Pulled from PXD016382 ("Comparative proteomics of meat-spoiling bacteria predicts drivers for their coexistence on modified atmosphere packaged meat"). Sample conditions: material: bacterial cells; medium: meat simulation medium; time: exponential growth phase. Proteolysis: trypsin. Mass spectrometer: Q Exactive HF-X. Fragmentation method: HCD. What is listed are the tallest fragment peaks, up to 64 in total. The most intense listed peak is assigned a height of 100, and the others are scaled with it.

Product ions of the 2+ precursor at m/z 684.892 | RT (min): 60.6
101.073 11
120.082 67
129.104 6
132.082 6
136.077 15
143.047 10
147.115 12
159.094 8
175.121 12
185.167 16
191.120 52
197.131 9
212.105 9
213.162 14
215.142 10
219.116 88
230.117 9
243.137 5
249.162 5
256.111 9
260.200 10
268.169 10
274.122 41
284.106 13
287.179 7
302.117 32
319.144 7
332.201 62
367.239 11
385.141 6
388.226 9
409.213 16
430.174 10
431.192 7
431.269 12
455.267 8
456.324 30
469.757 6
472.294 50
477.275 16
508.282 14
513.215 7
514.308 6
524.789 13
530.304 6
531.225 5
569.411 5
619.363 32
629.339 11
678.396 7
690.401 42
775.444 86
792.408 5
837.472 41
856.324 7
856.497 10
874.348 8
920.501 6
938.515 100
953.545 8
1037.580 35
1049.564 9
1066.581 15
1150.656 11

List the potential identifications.
AFIVYPGIVFDK
Certainty: 99%

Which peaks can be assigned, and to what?
y1+: 147.115
y3+: 409.213
y4+: 508.282
y6+: 678.396
y7+: 775.444
y7++: 388.226
y8+: 938.515
y8++: 469.757
y9+: 1037.580
y10+: 1150.656
b2+: 219.116
b3+: 332.201
b4+: 431.269
y1-H2O+: 129.104
y8-H2O+: 920.501
a2+: 191.120
internal IV-CO: 185.167
internal IV: 213.162
internal PGI: 268.169
internal PGIV: 367.239
internal PGIVF: 514.308
internal PGIVFD: 629.339
immonium F: 120.082
immonium Y: 136.077